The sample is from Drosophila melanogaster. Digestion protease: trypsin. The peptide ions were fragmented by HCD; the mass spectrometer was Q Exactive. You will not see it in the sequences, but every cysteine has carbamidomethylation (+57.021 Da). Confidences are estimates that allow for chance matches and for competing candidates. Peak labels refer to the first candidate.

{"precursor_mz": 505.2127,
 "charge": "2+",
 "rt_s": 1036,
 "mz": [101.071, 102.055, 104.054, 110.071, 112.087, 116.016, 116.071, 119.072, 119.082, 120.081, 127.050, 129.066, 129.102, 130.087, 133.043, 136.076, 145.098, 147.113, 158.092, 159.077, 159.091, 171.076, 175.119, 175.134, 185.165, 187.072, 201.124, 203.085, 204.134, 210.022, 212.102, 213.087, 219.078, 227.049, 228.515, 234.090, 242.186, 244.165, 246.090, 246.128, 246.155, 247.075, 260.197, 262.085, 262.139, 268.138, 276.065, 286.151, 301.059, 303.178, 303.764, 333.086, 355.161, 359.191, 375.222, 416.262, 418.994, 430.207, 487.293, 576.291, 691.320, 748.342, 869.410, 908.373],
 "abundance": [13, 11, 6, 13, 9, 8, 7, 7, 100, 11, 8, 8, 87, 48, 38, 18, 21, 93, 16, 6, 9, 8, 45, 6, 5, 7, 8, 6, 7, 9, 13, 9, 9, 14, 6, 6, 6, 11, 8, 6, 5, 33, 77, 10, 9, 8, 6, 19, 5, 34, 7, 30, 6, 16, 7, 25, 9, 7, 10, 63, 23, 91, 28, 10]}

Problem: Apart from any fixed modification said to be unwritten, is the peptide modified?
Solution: No, nothing to report.

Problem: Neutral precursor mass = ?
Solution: It is 1008.411 Da, since (m/z − 1.00728) × 2 gives that value.

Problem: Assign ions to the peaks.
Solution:
112.087  R-NH3 immonium
133.043  C(cam) immonium
158.092  y1-NH3
175.119  y1
234.090  a2
246.155  y2
262.085  b2
286.151  y3-NH3
303.178  y3
333.086  int CGD
416.262  y4
576.291  y5
691.320  y6
748.342  y7
908.373  y8

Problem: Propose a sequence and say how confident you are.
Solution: TCGDCLGAR (very high, 99%)